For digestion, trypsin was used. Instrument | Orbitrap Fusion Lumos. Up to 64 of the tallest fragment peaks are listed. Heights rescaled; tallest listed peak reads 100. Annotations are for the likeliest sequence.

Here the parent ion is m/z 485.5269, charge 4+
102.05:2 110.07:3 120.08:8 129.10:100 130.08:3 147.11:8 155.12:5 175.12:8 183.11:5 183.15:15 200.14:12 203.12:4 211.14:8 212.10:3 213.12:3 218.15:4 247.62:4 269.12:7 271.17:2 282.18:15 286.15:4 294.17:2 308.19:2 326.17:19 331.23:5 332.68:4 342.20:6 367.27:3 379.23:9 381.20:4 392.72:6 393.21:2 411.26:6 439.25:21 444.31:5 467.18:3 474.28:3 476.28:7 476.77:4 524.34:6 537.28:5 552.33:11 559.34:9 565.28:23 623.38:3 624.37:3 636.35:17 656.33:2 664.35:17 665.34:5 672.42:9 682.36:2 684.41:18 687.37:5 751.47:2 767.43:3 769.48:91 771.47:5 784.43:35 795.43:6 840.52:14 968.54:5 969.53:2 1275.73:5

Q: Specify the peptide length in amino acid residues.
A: Residue count: 18.

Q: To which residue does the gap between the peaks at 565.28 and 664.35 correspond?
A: Observed difference: 99.07. Matching residue: valine (V). Residue mass: 99.07.

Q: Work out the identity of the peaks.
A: y_1 +K (147.11); y_6 (687.37); y_7 +P (784.43); y_7^2 (392.72); y_9 +AI (968.54); y_12 +PPL (1275.73); b_2 +RH (294.17); b_3^2 +E (212.10); b_4^2 +A (247.62); b_5 +A (565.28); b_6 +V (664.35); b_6^2 (332.68); b_7^2 +P (381.20); y_1-H2O (129.10); y_1-NH3 (130.08); a_6 (636.35); immonium E (102.05); immonium H (110.07)

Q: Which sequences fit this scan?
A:
1) RHEAAVPPLAIPSARPEK (prob. 0.99)

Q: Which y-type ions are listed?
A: y1, y6, y7, y9 and y12.

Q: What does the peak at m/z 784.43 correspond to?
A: m/z 784.43 = y_7; the last 7 residues (PSARPEK), charge 1+.

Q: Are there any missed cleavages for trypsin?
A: No cut occurred after R1, so the count is 1.